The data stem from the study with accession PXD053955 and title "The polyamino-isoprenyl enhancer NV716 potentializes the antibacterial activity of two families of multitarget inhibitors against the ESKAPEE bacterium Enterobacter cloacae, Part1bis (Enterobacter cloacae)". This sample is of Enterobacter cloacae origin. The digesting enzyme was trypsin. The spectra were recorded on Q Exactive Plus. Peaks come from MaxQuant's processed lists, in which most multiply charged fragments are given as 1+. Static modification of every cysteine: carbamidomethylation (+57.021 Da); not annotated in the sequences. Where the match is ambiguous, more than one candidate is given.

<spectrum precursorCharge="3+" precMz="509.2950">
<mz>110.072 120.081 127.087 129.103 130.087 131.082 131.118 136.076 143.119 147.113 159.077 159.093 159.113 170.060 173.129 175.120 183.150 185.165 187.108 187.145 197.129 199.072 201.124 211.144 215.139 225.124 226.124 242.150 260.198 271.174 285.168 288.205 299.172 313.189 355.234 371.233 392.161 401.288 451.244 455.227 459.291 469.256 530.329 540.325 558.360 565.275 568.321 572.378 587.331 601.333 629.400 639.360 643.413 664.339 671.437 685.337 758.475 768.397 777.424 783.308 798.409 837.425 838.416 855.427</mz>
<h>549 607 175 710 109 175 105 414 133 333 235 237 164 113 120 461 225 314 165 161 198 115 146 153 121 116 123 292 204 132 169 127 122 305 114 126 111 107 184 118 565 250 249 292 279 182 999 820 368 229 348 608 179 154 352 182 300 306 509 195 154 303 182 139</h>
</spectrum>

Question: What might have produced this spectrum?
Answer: RQPSVAESVIAQIK [firm]

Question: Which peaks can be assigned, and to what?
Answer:
mz,ion
129.103,y1-H2O
130.087,y1-NH3
147.113,y1
226.124,b4-H2O++
260.198,y2
285.168,b2
313.189,IAQ internal
371.233,y3-NH3
451.244,b4-H2O
459.291,y4
469.256,b4
540.325,a5
568.321,b5
572.378,y5
639.360,b6
671.437,y6
758.475,y7
768.397,b7
837.425,b8-H2O
838.416,b8-NH3
855.427,b8

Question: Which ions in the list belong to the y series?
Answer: y1, y2, y4, y5, y6 and y7.